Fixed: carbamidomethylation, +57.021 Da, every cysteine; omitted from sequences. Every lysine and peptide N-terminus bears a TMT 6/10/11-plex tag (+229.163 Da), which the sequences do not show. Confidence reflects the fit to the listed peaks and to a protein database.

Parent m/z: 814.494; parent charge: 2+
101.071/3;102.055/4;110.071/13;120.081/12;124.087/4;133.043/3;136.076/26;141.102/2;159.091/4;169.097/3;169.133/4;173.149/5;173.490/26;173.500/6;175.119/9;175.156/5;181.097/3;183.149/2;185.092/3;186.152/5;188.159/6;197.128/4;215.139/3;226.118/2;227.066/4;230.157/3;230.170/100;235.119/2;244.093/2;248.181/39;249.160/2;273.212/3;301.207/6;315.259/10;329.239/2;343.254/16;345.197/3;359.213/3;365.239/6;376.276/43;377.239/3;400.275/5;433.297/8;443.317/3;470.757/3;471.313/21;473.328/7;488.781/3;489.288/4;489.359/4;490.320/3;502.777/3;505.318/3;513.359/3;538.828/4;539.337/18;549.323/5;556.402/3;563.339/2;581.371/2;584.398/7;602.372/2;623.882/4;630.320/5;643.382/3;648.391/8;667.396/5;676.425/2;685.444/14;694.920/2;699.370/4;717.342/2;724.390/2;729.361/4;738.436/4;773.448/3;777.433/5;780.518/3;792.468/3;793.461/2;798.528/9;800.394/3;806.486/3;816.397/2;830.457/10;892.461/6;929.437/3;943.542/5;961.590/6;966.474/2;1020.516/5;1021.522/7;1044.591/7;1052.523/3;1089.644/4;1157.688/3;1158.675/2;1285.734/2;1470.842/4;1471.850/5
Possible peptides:
- LQLTLYQYK, 0.99
Mods: only the fixed ones; Calculated mass: 1626.9751 Da; Intensity explained: 46%; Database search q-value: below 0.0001; Observed mass: 1626.973 Da
Explained peaks: 376.276 (y1+) | 539.337 (y2+) | 667.396 (y3+) | 830.457 (y4+) | 943.542 (y5+) | 1044.591 (y6+) | 1157.688 (y7+) | 1285.734 (y8+) | 343.254 (b1+) | 471.313 (b2+) | 584.398 (b3+) | 685.444 (b4+) | 798.528 (b5+) | 961.590 (b6+) | 1089.644 (b7+) | 780.518 (b5-H2O+) | 315.259 (a1+) | 443.317 (a2+) | 556.402 (a3+) | 101.071 (immonium Q) | 136.076 (immonium Y) | 230.170 (whole tag)

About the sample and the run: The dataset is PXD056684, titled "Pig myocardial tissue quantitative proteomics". Source species: Sus scrofa domesticus. Sample details: strain: Large White; material: myocardial tissue. The digesting enzyme was trypsin. Spectra were recorded on Orbitrap Fusion using HCD fragmentation.